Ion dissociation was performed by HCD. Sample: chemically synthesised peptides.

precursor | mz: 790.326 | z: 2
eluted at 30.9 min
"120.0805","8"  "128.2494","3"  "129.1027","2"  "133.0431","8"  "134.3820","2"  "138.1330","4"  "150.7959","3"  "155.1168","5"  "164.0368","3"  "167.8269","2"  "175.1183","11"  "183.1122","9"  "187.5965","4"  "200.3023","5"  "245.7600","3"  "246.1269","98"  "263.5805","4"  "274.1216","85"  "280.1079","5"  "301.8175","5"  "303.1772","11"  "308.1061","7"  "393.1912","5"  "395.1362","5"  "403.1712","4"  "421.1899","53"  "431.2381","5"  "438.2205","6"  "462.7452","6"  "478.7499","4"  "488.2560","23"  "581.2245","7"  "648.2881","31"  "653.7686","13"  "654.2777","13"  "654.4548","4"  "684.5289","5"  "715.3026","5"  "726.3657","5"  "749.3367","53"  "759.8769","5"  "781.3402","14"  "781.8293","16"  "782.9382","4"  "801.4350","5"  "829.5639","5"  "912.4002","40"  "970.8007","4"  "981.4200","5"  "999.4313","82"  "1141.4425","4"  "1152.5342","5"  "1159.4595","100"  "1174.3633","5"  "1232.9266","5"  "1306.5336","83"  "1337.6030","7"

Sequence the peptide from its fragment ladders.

Charge 2+ and m/z 790.326 put the neutral mass of the precursor at 1578.637 Da.

y series, C-terminal residue first, counted from water plus a proton (19.018):
y1 175.1183: +156.1005 = R
y2 303.1772: +128.0589 = Q
y3 431.2381: +128.0609 = Q
y4 488.2560: +57.0179 = G
y5 648.2881: +160.0321 = C(+57.02)
y6 749.3367: +101.0486 = T
y7 912.4002: +163.0635 = Y
y8 999.4313: +87.0311 = S
y9 1159.4595: +160.0282 = C(+57.02)
y10 1306.5336: +147.0741 = F
From the last y ion to the intact peptide (MH+): 273.11 = a mass that would fit C(+57.02) + L/I, or S + W

We read the b series from the N-terminus, starting from a proton (1.007):
b2 274.1216: +273.1143 = a mass that would fit C(+57.02) + L/I, or S + W
b3 421.1899: +147.0683 = F
b4 581.2245: +160.0346 = C(+57.02)

So far the sequence reads <273.1143>FC[Carbamidomethyl]SYTC[Carbamidomethyl]GQQR, with masses in place of the unread parts.

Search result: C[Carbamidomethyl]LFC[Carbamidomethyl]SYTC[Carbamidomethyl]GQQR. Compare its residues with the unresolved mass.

C[Carbamidomethyl]L accounts for the 273.1143 gap (calc. 273.115).
Total: 1578.638 Da calculated, 1578.637 Da from the precursor.

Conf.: confident
Assigned peaks: {"120.0805": "imm(F)", "133.0431": "a1", "175.1183": "y1", "246.1269": "a2", "274.1216": "b2", "303.1772": "y2", "308.1061": "internal FC[Carbamidomethyl]", "393.1912": "a3", "395.1362": "internal FC[Carbamidomethyl]S", "421.1899": "b3", "431.2381": "y3", "488.2560": "y4", "581.2245": "b4", "648.2881": "y5", "653.7686": "y10^2", "749.3367": "y6", "912.4002": "y7", "981.4200": "y8-H2O", "999.4313": "y8", "1141.4425": "y9-H2O", "1159.4595": "y9", "1306.5336": "y10"}